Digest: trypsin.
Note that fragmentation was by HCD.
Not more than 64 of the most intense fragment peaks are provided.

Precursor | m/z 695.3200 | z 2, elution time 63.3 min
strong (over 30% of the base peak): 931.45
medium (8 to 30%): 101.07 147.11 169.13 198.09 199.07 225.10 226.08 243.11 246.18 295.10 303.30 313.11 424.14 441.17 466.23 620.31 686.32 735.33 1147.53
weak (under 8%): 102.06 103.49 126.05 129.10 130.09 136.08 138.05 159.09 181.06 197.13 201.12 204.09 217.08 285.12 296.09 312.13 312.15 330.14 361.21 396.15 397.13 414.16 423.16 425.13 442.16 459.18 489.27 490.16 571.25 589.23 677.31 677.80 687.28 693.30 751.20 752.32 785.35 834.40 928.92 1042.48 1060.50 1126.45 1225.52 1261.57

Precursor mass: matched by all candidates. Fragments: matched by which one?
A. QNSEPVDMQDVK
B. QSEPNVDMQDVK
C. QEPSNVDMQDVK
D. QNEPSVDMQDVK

Answer: A

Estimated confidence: firm
Annotation: 147.11 y1, 246.18 y2, 361.21 y3, 489.27 y4, 620.31 y5, 735.33 y6, 834.40 y7, 931.45 y8, 466.23 y8^2, 1060.50 y9, 1147.53 y10, 1261.57 y11, 243.11 b2, 330.14 b3, 459.18 b4, 129.10 y1-18, 130.09 y1-17, 1042.48 y9-18, 225.10 b2-18, 226.08 b2-17, 312.13 b3-18, 313.11 b3-17, 441.17 b4-18, 442.16 b4-17, 752.32 b7-18, 1126.45 b10-18, 1225.52 b11-18, 101.07 a1, 169.13 int PV-28, 197.13 int PV, 199.07 int SE-18, 217.08 int SE, 312.15 int PVD, 490.16 int DMQD, 571.25 int PVDMQ, 102.06 E immonium